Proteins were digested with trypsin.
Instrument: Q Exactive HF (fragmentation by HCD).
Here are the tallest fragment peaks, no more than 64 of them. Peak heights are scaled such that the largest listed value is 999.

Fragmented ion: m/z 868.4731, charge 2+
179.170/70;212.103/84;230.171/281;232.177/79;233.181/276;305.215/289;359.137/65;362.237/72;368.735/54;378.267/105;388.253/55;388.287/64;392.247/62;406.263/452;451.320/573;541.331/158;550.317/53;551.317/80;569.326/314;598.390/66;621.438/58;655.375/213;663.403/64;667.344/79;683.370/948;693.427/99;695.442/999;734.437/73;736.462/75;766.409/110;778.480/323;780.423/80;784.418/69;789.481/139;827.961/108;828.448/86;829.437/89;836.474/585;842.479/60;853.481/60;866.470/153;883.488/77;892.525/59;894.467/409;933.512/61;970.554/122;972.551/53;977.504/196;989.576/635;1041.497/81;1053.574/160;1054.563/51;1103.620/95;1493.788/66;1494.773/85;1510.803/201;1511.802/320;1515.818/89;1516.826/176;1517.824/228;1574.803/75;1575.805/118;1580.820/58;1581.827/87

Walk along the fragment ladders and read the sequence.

Since the precursor at m/z 868.4731 has charge 2+, its neutral mass is 1734.932 Da.

Stepping through the y ions from the C-terminus, beginning from water plus a proton (19.018):
y1 451.320: +432.302 = K(+304.21)
y2 598.390: +147.070 = F
y3 695.442: +97.052 = P
y4 842.479: +147.037 = M(+15.99)
y6 1053.574: +211.095 = a gap that may be N + P (this step gives no order)
What is left from the last y ion to MH+: 682.36 = residues not identified by this step

With a proton (1.007) as the starting point, the b ladder from the N-terminus reads:
b1 406.263: +405.256 = T with the terminal +304.21
b2 569.326: +163.063 = Y
b3 683.370: +114.044 = N
b4 780.423: +97.053 = P
b5 894.467: +114.044 = N
b6 1041.497: +147.030 = M(+15.99)
Taking water and the last b ion from MH+ leaves 676.43 = residues not identified by this step

Peptide match [TMTpro]-TYNPNM[Oxidation]PFK[TMTpro]; calc. mass 1734.926 Da.

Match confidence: 99%
Fragment ions: int(NP) at 212.103, intact tag at 305.215, int(PNM[Oxidation]) at 359.137, a1 at 378.267, b1 at 406.263, y1 at 451.320, a2 at 541.331, b2-H2O at 551.317, b2 at 569.326, y2 at 598.390, a3 at 655.375, b3 at 683.370, y3 at 695.442, y4-CH4SO at 778.480, b4 at 780.423, parent-CH4SO^2 at 836.474, y4 at 842.479, a5 at 866.470, y5-CH4SO at 892.525, b5 at 894.467, b6-CH4SO at 977.504, y6-CH4SO at 989.576, b6 at 1041.497, y6 at 1053.574, y7-CH4SO at 1103.620